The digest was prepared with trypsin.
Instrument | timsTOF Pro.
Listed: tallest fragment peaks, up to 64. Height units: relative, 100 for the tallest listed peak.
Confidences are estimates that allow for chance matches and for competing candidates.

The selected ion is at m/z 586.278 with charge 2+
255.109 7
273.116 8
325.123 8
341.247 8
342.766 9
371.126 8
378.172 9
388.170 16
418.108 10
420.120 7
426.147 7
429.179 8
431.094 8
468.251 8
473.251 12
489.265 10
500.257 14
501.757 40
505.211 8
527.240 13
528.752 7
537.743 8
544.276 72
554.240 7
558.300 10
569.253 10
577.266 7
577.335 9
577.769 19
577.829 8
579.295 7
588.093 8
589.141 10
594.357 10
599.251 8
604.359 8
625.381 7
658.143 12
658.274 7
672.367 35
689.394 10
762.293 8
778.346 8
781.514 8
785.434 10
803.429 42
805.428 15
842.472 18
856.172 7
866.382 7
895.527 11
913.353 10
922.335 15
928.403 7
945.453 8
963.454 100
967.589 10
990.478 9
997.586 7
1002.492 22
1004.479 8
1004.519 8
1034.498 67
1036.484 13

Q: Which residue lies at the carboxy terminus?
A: Arginine, written R.

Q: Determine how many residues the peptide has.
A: Length: 11 residues.

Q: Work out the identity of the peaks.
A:
ion	m/z
y4+	489.265
y6+	689.394
y8+	803.429
y9+	963.454
y10+	1034.498
b4+	426.147
y6-NH3+	672.367
y8-H2O+	785.434
y9-H2O+	945.453
b8-H2O+	778.346
prec-H2O++	577.266
prec-NH3++	577.769

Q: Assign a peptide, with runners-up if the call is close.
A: HAC(cam)GGSLLNSR (0.99)

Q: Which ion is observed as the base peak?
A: m/z 963.454 is labelled y9+, which refers to the last 9 residues (CGGSLLNSR), charge 1+.

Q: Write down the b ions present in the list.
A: b4.

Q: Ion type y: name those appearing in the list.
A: y4, y6, y8, y9 and y10.